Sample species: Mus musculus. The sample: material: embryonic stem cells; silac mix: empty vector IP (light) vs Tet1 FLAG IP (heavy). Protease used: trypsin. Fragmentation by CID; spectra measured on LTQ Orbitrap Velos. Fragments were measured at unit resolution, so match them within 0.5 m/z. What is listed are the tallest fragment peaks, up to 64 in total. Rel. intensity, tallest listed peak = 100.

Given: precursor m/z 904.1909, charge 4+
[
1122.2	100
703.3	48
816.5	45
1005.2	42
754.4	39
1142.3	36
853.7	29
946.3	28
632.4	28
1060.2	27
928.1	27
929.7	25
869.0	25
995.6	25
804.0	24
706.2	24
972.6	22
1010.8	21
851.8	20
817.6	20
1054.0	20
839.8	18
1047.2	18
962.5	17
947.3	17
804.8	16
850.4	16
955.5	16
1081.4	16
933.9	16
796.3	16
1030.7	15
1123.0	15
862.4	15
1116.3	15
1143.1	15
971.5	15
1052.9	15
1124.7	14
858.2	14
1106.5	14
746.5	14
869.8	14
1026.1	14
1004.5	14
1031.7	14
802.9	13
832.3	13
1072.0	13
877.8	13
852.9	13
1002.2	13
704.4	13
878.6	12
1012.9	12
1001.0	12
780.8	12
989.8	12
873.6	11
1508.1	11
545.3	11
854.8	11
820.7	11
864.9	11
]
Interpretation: LHSFESHK(+8)DEIFQVQWSPHNETILASSGTDR(+10), probability 99%
Formula: C146[13C]12H235N39[15N]6O52 | Calculated mass: 3612.7352 Da | Explained intensity: 38% | Cleavages seen: 12 of 30 | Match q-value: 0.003 | Protein's organism: Mus musculus
Peak assignments: 1122.2: y29(3+), 703.3: y7, 816.5: y8, 754.4: y14(2+), 1142.3: y20(2+), 853.7: b14(2+), 632.4: y6, 929.7: y9, 804.0: b13(2+), 1010.8: b16(2+), 817.6: y8 13C, 1054.0: b17(2+), 1030.7: y10, 1004.5: y18(2+), 704.4: y7 13C, 545.3: y5